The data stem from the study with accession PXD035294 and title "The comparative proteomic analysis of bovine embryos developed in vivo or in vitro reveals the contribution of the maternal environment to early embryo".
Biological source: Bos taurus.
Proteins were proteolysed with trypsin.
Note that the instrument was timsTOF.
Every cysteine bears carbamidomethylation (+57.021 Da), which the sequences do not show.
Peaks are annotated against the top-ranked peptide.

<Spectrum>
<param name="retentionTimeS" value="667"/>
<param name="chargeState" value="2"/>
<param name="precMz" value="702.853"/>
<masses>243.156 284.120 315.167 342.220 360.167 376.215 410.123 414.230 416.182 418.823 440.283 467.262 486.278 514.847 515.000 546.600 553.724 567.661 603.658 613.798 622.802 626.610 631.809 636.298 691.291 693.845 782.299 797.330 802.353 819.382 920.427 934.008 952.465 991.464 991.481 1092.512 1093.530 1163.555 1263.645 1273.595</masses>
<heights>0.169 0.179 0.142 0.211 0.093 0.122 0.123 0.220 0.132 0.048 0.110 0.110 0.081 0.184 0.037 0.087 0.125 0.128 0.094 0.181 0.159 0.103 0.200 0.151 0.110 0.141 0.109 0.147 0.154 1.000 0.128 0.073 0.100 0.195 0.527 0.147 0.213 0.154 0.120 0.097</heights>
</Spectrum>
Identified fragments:
y(4): 376.215
y(8): 819.382
y(9): 920.427
y(10): 991.464
y(11): 1092.512
y(12): 1163.555
y(13)(2+): 631.809
b(5): 414.230
y(8)-17: 802.353
y(13)-18(2+): 622.802
b(6)-18: 467.262
precursor-18(2+): 693.845
Proposed peptide: AAVATATGQEEASAK
Reliability: confident
Mods: none | Theoretical neutral mass: 1403.6892 Da | Protein: Protein phosphatase 1 regulatory subunit 21 (PPP1R21, A5D7H6)